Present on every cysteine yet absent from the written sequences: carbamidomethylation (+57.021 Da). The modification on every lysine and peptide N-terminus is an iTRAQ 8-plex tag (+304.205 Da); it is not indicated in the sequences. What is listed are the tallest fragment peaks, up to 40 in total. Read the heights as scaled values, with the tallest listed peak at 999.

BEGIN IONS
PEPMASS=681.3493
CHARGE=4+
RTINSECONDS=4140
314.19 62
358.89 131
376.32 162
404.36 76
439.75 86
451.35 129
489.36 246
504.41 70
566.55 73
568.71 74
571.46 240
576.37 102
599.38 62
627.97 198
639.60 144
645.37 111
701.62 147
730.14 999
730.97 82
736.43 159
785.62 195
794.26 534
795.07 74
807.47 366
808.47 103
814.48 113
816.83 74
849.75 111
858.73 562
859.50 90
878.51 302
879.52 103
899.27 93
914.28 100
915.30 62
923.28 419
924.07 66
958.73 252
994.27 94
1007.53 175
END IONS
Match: ALSCAAEEQGM(ox)LPEDLSGVIRR (confidence 0.99)
Modifications: oxidation on M11
Elemental formula: C106[13C]7H192N33[15N]O39S2
Error: -1.9 ppm
Bonds covered: 12 of 21
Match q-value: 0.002
Observed mass: 2721.368 Da
Termini: one end was not made by the enzyme
Order taken from the database: P13-R22
Interpreted peaks: 314.19 y2-NH3; 376.32 b1; 404.36 b5 2+; 439.75 b6 2+; 489.36 b2; 504.41 b7 2+; 571.46 y10 2+; 576.37 b3; 627.97 y11 2+; 639.60 y17 3+; 701.62 y12 2+; 730.14 y13 2+; 736.43 b4; 794.26 y14 2+; 807.47 b5; 808.47 b5 isotope; 858.73 y15 2+; 878.51 b6; 879.52 b6 isotope; 923.28 y16 2+; 958.73 y17 2+; 994.27 y18 2+; 1007.53 b7

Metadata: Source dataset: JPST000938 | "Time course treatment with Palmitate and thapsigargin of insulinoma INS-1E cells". The sample under study is from Rattus rattus. For digestion, trypsin was used. Spectra were recorded on LTQ Orbitrap Velos using CID fragmentation. Low-resolution MS/MS; allow 0.5 m/z on fragment masses.